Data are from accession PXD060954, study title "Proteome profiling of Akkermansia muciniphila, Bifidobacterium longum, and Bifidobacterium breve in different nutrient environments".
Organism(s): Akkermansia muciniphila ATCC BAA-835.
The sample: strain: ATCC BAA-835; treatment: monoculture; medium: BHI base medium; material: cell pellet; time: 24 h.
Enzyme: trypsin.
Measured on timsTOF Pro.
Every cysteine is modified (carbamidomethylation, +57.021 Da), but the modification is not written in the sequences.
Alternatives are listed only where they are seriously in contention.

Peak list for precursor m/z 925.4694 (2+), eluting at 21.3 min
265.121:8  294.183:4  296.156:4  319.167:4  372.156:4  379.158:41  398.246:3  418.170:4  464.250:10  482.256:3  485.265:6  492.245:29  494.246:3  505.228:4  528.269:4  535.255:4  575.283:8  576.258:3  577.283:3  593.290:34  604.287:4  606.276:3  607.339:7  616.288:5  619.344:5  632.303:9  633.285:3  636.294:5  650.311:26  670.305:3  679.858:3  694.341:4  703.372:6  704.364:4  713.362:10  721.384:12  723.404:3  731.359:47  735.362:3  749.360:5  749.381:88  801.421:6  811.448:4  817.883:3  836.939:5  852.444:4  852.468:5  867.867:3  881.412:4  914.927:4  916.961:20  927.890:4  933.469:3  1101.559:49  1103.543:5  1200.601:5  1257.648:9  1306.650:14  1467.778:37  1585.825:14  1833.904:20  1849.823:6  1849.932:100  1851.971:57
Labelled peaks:
mz,ion
1849.93,precursor
749.38,b7
1101.56,y11
731.36,b7-H2O
379.16,b3
593.29,b5
492.25,b4
650.31,b6
916.96,precursor-NH3^2
1585.83,y16
721.38,a7
464.25,a4
1257.65,y13
632.30,b6-H2O
265.12,b2
575.28,b5-H2O
703.37,y7
604.29,y6
319.17,y3
505.23,y5
633.29,b6-NH3
576.26,b5-NH3
933.47,y9
494.25,y10-NH3^2
679.86,y14^2
Best hit: TYNITGVPAMVVVDADGK - 99%
Formula: C81H132N20O27S
Precursor mass error: -2.6 ppm
Intensity explained: 65%
Bond coverage: 11 of 17
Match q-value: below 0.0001
Taxon: Akkermansia muciniphila
Precursor neutral mass: 1848.924 Da